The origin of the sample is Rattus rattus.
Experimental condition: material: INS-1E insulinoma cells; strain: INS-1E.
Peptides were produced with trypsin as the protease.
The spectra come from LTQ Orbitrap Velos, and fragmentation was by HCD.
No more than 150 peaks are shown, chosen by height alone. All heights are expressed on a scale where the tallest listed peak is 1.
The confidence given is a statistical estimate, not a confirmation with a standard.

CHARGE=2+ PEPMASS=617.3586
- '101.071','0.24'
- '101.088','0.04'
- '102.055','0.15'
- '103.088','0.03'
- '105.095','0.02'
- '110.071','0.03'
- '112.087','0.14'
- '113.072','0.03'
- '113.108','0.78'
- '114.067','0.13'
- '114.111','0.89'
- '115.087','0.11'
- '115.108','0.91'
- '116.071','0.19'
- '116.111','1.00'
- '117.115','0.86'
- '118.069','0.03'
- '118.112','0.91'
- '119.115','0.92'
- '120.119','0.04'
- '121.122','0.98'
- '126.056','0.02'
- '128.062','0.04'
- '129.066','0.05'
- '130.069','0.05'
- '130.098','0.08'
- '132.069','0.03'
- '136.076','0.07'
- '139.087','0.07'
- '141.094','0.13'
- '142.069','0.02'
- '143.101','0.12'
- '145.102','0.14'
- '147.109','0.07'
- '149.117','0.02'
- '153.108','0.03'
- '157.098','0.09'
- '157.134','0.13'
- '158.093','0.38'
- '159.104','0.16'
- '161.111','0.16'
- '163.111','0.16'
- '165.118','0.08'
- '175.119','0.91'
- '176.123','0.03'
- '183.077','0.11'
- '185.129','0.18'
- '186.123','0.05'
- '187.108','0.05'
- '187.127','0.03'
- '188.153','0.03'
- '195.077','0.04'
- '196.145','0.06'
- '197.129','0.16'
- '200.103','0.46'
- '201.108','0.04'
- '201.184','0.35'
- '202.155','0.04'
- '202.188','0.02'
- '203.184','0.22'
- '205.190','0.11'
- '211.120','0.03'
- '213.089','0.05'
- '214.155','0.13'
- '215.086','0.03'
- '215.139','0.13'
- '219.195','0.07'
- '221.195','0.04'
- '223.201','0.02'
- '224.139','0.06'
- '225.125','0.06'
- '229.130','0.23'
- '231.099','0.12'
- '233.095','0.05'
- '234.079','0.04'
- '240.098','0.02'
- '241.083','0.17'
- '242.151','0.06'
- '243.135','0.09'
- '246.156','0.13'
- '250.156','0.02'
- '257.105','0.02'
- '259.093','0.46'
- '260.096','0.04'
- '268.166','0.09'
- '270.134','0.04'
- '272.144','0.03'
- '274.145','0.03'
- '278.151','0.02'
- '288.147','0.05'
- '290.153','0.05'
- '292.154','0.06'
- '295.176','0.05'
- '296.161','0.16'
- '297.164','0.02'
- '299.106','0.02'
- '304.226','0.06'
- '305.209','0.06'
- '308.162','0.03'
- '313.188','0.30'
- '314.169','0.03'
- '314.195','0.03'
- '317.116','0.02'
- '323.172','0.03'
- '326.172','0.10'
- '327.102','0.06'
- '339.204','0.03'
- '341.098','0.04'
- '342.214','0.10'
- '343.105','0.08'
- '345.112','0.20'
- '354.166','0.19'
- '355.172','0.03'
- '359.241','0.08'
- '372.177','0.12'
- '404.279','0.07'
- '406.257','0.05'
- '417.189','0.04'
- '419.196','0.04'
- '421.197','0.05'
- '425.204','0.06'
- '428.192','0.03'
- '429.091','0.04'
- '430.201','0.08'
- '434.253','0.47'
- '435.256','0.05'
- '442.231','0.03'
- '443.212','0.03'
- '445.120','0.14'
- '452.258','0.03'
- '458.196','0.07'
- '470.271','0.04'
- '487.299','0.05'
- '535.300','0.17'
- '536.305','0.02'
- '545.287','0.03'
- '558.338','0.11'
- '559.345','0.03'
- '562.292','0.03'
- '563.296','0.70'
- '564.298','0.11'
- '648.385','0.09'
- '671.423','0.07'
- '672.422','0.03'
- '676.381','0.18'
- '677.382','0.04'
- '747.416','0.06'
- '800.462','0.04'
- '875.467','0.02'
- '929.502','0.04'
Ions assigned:
  175.119 y1+ +R
  246.156 y2+ +A
  359.241 y3+ +L
  487.299 y4+ +Q
  558.338 y5+ +A
  671.423 y6+ +I
  800.462 y7+ +E
  434.253 b1+ +[+304.2054]-E
  563.296 b2+ +E
  676.381 b3+ +I
  747.416 b4+ +A
  875.467 b5+ +Q
  158.093 y1-NH3+
  229.130 y2-NH3+
  342.214 y3-NH3+
  470.271 y4-NH3+
  545.287 b2-H2O+
  406.257 a1+
  535.300 a2+
  648.385 a3+
  296.161 internal-EIA-H2O
  313.188 internal-IAQ
  314.169 internal-EIA
  442.231 internal-EIAQ
  101.071 Q immonium
  102.055 E immonium
  112.087 R-NH3 immonium
  305.209 tag ion
  113.108 reporter
  114.111 reporter
  115.108 reporter
  116.111 reporter
  117.115 reporter
  118.112 reporter
  119.115 reporter
  120.119 reporter
  121.122 reporter
  176.123 y1+ isotope
  297.164 internal-EIA-H2O isotope
  314.195 internal-IAQ isotope
  435.256 b1+ isotope
  536.305 a2+ isotope
  559.345 y5+ isotope
  564.298 b2+ isotope
  672.422 y6+ isotope
  677.382 b3+ isotope
Ranking:
* [+304.2054]-EEIAQLAR (99%)
Molecular formula: C46[13C]7H92N15[15N]O17; Theoretical neutral mass: 1232.7032 Da; Precursor mass error: -0.4 ppm; Explained intensity: 61%; Measured neutral mass: 1232.703 Da